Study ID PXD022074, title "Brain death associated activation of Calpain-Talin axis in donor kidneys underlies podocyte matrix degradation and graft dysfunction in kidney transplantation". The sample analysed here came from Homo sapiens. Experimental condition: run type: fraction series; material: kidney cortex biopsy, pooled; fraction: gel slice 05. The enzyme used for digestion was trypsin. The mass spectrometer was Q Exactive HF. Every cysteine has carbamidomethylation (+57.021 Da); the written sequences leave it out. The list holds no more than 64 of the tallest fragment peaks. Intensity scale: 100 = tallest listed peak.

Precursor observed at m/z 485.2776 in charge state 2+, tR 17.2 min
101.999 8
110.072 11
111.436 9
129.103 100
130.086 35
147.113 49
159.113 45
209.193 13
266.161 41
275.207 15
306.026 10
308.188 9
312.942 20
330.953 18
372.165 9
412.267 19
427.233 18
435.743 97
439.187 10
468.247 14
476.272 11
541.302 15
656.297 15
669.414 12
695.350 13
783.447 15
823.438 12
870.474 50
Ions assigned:
imm(H) 110.072
y1-H2O 129.103
y1-NH3 130.086
y1 147.113
a2 159.113
internal-HK 266.161
y2 275.207
y3 412.267
y7-NH3++ 427.233
y7++ 435.743
p-H2O++ 476.272
y4 541.302
y5 669.414
b6 695.350
y6 783.447
b7 823.438
y7 870.474
Candidates, best first:
1. VSNKEHKK 99%
Calculated monoisotopic mass: 968.5403 Da | Precursor mass error: +0.3 ppm | Matched intensity: 80% | Source protein: Unconventional myosin-Vb (MYO5B, Q9ULV0) | Residues: 623-630 | Measured neutral mass: 968.541 Da | Stretches of unproven order: none